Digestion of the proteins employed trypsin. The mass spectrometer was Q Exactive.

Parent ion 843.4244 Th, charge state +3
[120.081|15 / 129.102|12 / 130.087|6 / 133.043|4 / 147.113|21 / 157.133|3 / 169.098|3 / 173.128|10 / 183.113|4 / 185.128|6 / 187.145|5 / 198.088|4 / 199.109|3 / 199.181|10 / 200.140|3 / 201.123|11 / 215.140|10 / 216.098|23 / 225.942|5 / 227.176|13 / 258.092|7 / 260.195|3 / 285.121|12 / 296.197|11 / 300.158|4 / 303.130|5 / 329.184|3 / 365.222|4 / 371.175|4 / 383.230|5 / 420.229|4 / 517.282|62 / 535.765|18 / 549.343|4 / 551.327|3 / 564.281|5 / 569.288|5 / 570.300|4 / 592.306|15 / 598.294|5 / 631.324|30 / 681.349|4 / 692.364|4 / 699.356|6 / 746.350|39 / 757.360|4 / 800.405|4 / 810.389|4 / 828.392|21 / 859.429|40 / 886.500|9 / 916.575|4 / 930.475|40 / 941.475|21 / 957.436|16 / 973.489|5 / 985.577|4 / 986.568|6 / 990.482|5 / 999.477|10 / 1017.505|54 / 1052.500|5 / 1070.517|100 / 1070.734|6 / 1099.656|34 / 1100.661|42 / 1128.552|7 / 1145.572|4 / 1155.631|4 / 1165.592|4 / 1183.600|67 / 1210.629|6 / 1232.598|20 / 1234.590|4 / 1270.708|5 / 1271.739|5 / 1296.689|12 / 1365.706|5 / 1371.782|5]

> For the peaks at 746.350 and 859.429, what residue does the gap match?
Observed 113.079, residue mass 113.084, matched to leucine or isoleucine (L/I).

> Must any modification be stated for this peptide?
Yes: carbamidomethylation on C20.

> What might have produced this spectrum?
IAEFHTELELLSQSALDNPC[Carbamidomethyl]IK (99%)

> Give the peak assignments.
m/z 147.113: y1
m/z 260.195: y2
m/z 420.229: y3
m/z 517.282: y4
m/z 631.324: y5
m/z 746.350: y6
m/z 859.429: y7
m/z 930.475: y8
m/z 1017.505: y9
m/z 1145.572: y10
m/z 1232.598: y11
m/z 185.128: b2
m/z 598.294: b5
m/z 699.356: b6
m/z 828.392: b7
m/z 941.475: b8
m/z 1070.517: b9
m/z 535.765: b9^2+
m/z 1183.600: b10
m/z 592.306: b10^2+
m/z 1296.689: b11
m/z 692.364: b12^2+
m/z 129.102: y1-H2O
m/z 130.087: y1-NH3
m/z 1128.552: y10-NH3
m/z 564.281: y10-H2O^2+
m/z 810.389: b7-H2O
m/z 1052.500: b9-H2O
m/z 1165.592: b10-H2O
m/z 1365.706: b12-H2O
m/z 157.133: a2
m/z 173.128: internal-LS-CO
m/z 183.113: internal-LS-H2O
m/z 198.088: internal-SQ-H2O
m/z 199.181: internal-LL-CO
m/z 201.123: internal-LS
m/z 216.098: internal-SQ
m/z 227.176: internal-LL
m/z 258.092: internal-PC[Carbamidomethyl]
m/z 285.121: internal-SQS-H2O
m/z 300.158: internal-ALD
m/z 303.130: internal-SQS
m/z 329.184: internal-LSQ
m/z 371.175: internal-PC[Carbamidomethyl]I
m/z 120.081: F immonium
m/z 133.043: C(cam) immonium

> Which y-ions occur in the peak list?
y1, y2, y3, y4, y5, y6, y7, y8, y9, y10 and y11.

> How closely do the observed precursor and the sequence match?
Theory gives m/z 843.4282; the error is then -4.5 ppm.